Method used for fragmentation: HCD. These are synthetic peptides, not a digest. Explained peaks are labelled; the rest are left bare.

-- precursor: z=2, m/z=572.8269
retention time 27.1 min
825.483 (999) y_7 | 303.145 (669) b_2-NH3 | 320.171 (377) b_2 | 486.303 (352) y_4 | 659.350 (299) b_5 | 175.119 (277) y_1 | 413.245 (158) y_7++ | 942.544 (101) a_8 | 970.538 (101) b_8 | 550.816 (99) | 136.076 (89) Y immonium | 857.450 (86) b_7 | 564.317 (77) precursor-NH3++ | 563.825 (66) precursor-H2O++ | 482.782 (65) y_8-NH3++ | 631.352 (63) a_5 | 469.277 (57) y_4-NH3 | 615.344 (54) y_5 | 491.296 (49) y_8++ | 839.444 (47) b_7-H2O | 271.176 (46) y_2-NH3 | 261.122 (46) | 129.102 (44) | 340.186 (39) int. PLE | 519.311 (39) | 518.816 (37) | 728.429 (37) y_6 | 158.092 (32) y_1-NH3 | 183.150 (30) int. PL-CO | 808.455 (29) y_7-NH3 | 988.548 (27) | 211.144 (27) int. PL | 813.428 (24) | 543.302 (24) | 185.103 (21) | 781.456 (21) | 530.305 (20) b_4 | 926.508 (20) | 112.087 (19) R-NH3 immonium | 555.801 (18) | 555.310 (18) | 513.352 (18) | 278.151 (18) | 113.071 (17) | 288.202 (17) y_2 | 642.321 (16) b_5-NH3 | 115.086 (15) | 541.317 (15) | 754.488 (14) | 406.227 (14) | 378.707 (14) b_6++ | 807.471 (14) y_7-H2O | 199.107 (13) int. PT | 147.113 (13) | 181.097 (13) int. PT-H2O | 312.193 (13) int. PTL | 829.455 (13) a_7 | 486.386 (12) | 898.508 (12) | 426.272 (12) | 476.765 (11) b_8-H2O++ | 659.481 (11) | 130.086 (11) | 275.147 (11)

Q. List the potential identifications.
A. YRPLEPTLR (99%)

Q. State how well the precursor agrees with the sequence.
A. Calc. m/z 572.8273, error -0.7 ppm.